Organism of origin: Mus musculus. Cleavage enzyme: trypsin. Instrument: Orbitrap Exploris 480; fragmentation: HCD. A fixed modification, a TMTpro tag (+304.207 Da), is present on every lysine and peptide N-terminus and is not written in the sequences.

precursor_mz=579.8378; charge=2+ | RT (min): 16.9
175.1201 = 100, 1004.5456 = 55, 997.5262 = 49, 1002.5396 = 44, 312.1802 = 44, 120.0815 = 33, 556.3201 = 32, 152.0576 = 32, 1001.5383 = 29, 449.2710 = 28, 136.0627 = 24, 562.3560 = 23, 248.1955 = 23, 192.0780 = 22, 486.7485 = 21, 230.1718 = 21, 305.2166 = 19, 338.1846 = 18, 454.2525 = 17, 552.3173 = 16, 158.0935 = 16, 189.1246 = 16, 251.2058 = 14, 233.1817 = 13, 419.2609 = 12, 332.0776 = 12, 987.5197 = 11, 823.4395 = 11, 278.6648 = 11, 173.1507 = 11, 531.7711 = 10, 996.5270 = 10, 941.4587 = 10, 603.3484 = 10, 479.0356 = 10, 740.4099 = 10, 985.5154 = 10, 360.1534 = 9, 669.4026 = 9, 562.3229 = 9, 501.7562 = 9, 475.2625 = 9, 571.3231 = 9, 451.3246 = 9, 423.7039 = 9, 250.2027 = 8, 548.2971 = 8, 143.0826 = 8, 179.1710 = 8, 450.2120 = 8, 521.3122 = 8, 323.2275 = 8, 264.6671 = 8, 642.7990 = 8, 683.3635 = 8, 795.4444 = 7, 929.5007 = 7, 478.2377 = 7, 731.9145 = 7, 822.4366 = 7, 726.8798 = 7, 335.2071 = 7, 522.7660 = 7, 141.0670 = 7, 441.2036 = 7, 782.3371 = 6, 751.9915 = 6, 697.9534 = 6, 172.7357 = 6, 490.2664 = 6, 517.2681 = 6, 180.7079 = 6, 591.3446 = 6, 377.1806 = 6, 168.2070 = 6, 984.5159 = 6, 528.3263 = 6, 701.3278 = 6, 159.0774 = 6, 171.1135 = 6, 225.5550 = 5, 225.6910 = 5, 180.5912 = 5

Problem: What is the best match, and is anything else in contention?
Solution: NHIISDR
Estimated probability: 98%

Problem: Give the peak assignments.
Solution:
175.1201 y1+
377.1806 y3+
490.2664 y4+
603.3484 y5+
740.4099 y6+
419.2609 b1+
556.3201 b2+
669.4026 b3+
158.0935 y1-NH3+
360.1534 y3-NH3+
528.3263 a2+
571.3231 precursor-NH3++
305.2166 tag ion

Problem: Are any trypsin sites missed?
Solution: The peptide contains none.